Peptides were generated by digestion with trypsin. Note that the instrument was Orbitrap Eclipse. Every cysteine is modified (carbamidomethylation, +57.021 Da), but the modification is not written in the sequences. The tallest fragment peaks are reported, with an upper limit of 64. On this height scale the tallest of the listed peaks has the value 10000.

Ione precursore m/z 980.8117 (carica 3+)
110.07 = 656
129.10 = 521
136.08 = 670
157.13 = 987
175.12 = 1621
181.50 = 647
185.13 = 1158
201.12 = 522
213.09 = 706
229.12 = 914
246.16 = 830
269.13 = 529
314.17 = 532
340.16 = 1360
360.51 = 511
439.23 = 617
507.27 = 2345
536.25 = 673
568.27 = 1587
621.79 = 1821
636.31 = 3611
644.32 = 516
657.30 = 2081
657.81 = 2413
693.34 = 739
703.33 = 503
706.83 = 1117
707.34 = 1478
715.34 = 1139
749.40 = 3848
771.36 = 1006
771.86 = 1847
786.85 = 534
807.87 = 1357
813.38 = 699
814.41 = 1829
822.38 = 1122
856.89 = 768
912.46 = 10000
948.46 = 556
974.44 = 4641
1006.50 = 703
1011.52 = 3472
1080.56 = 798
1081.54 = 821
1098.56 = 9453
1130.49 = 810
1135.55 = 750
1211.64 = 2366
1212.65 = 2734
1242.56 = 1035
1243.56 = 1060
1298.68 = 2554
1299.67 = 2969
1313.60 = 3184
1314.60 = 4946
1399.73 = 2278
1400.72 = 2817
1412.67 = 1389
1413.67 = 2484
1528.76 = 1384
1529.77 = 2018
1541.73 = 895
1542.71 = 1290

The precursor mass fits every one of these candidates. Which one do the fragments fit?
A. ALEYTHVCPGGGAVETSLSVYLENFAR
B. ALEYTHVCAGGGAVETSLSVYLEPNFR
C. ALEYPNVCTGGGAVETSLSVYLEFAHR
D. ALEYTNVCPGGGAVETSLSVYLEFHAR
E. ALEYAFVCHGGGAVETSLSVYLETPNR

The answer is A. Matching the b and y ions to the spectrum gives 26 for A, 6 for B, 3 for C, 4 for D and 3 for E.

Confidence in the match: secure
Peak annotations:
110.07: immonium H
136.08: immonium Y
157.13: a2
175.12: y1
185.13: b2
201.12: int(SL)
229.12: int(VE)
246.16: y2
269.13: int(PGGG)
314.17: b3
340.16: int(PGGGA)
439.23: int(PGGGAV)
507.27: y4
536.25: b9(2+)
621.79: b12(2+)
636.31: y5
657.30: b13(2+)
657.81: b13(2+) iso1
706.83: b14(2+)
707.34: b14(2+) iso1
715.34: b6
749.40: y6
771.36: b15(2+)
771.86: b15(2+) iso1
814.41: b7
912.46: y7
974.44: b8
1011.52: y8
1080.56: y9-H2O
1081.54: y9-NH3
1098.56: y9
1211.64: y10
1212.65: y10 iso1
1242.56: b12
1243.56: b12 iso1
1298.68: y11
1299.67: y11 iso1
1313.60: b13
1314.60: b13 iso1
1399.73: y12
1400.72: y12 iso1
1412.67: b14
1528.76: y13
1529.77: y13 iso1
1541.73: b15